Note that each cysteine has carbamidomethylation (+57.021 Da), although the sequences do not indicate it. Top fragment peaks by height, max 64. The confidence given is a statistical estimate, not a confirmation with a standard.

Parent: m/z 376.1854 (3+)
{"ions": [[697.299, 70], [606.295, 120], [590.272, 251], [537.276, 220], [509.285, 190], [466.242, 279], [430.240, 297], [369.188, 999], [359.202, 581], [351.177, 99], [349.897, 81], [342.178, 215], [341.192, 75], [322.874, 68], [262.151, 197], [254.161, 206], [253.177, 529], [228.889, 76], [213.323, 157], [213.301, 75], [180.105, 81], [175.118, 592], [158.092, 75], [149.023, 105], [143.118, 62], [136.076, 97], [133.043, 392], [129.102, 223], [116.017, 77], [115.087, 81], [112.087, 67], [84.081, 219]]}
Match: RPDPACAPSR (confident, 99%)
Modifications: only the fixed ones
Molecular formula: C45H75N17O15S
Mass error: -0.5 ppm
Share of listed intensity explained: 71%
Cleavages seen: 8 of 9
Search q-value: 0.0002
Stretches of unproven order: R1-P2
Interpreted peaks:
  112.087 imm(R-NH3)
  133.043 imm(C(cam))
  158.092 y1-NH3
  175.118 y1
  180.105 y3(2+)
  254.161 b2
  262.151 y2
  341.192 a3
  342.178 y3-NH3
  351.177 b3-H2O
  359.202 y3
  369.188 b3
  430.240 y4
  466.242 b4
  509.285 a5
  537.276 b5
  590.272 y5
  697.299 b6

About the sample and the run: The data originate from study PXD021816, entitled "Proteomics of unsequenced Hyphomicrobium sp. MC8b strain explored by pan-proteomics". Organism(s): Hyphomicrobium sp. MC8b. Sample conditions: strain: MC8b; material: cells; medium: mineral minimal medium; time: exponential phase; genome: PRJEB40967. The protease used was trypsin. Spectrometer: Q Exactive HF.